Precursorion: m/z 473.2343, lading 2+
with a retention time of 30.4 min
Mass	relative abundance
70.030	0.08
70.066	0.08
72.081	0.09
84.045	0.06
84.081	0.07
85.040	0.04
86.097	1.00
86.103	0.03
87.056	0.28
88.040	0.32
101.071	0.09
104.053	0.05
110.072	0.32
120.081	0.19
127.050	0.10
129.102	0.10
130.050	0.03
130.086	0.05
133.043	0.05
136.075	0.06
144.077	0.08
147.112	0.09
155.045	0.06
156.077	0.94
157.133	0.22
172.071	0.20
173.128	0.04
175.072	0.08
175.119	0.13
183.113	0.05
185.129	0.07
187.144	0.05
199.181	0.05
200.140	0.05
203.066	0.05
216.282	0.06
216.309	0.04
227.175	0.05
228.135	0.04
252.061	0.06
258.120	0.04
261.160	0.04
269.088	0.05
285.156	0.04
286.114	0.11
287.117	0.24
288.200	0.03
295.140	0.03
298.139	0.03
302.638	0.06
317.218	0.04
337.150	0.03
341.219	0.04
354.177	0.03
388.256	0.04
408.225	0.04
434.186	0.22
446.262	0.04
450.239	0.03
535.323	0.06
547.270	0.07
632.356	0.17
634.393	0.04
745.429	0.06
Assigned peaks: y1 (156.077), y2 (287.117), y3 (434.186), y4 (547.270), b2 (172.071), b3 (286.114), b2-NH3 (155.045), b3-NH3 (269.088), a1 (87.056), a2 (144.077), a3 (258.120), internal LI-CO (199.181), internal NL-CO (200.140), internal LI (227.175), internal NL (228.135), internal IF (261.160), internal GNL (285.156), internal NLI (341.219), imm L/I (86.097), imm M (104.053), imm H (110.072), imm F (120.081)
Putative peptide: NGNLIFMH
Conf.: confident, 99%
Formula: C42H64N12O11S | Calculated mass: 944.4538 Da | Mass error: +0.2 ppm | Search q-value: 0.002 | Taxon: Echinococcus multilocularis | Order not fixed by the main ion series: N1-G2

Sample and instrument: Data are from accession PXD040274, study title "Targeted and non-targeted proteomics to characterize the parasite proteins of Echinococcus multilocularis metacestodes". Sample source (organism): Echinococcus multilocularis. Experimental condition: material: metacestode vesicle tissue; method: nanoLC C18, Q Exactive, data-dependent label-free. Proteins were subjected to digestion with trypsin. Precursor fragmentation: HCD.